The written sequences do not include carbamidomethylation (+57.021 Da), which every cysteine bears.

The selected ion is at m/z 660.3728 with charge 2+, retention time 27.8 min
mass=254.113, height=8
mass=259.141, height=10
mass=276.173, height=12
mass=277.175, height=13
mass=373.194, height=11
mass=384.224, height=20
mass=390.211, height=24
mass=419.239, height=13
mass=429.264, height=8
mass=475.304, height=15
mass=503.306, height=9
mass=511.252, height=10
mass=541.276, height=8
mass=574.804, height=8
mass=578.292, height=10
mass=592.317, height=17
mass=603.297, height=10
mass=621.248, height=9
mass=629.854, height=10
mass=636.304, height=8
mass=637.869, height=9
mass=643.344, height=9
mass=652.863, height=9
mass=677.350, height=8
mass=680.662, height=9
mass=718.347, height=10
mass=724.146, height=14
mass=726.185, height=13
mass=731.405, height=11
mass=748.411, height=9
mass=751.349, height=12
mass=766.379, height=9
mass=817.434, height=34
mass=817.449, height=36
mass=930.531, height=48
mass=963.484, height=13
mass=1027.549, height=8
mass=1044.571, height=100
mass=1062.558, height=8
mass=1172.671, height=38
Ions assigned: 817.43 y8 | 930.53 y9 | 1044.57 y10 | 1172.67 y11 | 276.17 b2 | 390.21 b3 | 503.31 b4 | 1027.55 y10-NH3 | 259.14 b2-NH3 | 373.19 b3-NH3 | 475.30 a4
Candidate: FKNISVNVSSPK
Est. probability: 90%
Molecular formula: C59H98N16O18 | Mass error: +5.0 ppm | Share of listed intensity explained: 48% | Cleavages seen: 4 of 11 | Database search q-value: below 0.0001 | Neutral mass: 1318.731 Da | Order not fixed by the main ion series: S5-K12

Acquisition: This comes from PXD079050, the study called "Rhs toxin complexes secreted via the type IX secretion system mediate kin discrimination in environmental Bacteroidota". The sample under study is from Chryseobacterium nematophagum. The sample: material: culture supernatant (secreted proteins); time: overnight culture; extract: TCA precipitation. Enzyme: trypsin. Instrument | timsTOF HT.